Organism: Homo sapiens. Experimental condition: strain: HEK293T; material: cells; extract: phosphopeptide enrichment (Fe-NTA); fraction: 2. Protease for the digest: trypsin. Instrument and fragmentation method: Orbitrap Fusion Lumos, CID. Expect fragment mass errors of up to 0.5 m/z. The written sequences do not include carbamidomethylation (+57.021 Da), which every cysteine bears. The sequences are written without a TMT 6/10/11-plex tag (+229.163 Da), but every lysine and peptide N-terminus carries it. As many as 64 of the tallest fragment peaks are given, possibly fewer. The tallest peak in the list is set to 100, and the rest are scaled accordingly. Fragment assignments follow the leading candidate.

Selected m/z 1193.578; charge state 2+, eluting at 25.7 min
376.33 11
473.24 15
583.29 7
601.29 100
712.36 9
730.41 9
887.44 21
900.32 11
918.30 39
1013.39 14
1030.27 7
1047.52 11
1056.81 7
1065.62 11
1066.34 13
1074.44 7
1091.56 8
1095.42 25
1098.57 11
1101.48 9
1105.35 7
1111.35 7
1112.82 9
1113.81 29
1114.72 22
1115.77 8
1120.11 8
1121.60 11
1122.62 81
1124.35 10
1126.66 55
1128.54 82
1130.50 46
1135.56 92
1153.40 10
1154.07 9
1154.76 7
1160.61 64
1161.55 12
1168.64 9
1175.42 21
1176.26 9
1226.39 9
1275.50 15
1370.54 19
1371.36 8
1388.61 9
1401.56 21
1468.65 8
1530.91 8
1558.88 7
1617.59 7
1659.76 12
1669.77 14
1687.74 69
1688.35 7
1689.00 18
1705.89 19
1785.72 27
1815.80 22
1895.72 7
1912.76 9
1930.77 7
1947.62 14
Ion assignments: y3 601.29, b9-H3PO4 1128.54, b14-H3PO4 1687.74, y8 1160.61, y6 918.30, b14 1785.72, y15-H3PO4 1815.80, b6 887.44, y11-H3PO4 1401.56, b11-H3PO4 1370.54, b2 473.24, y9 1275.50, b8-H3PO4 1013.39, y8 13C 1161.55, y7 1047.52, y1 376.33, b9 1226.39, y4 730.41, y4-H2O 712.36, b16-H3PO4 1912.76, b11 1468.65, b11-H3PO4 13C 1371.36, y3-H2O 583.29, y13-H3PO4 1617.59, b8 1111.35, y15-H2O 1895.72, b13-H3PO4 1558.88
Top hit: SRPTSEGS(ph)DIESTEPQK
Certainty: confident
Modifications: phosphorylation on S8 | Bonds covered: 9 of 16 | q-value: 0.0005 | Precursor neutral mass: 2385.141 Da